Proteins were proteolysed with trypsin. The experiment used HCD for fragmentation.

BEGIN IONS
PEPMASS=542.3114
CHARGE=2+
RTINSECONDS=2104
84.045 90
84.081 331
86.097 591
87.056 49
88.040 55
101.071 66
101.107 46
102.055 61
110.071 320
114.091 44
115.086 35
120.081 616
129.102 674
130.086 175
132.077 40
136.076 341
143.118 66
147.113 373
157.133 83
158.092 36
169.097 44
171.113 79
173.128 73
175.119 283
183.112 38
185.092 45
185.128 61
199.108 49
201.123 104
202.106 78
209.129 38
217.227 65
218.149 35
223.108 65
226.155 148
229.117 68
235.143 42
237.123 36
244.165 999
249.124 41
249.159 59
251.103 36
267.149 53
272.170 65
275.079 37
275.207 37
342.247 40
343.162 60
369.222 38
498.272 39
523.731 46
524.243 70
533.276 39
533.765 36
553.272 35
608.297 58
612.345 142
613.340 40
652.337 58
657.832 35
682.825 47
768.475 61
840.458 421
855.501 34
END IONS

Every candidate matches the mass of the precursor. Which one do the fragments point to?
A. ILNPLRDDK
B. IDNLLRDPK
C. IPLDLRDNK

Chosen: B (IDNLLRDPK). The matched b and y ions number 2 for A, 6 for B and 1 for C.

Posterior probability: 0.98
Ion assignments: 244.165 is y2; 129.102 is y1-18; 86.097 is imm L/I; 840.458 is b7; 147.113 is y1; 84.081 is imm K-17; 130.086 is y1-17; 226.155 is y2-18; 201.123 is a2; 229.117 is b2; 343.162 is b3; 88.040 is imm D; 87.056 is imm N; 101.107 is imm K; 498.272 is y4-17; 855.501 is y7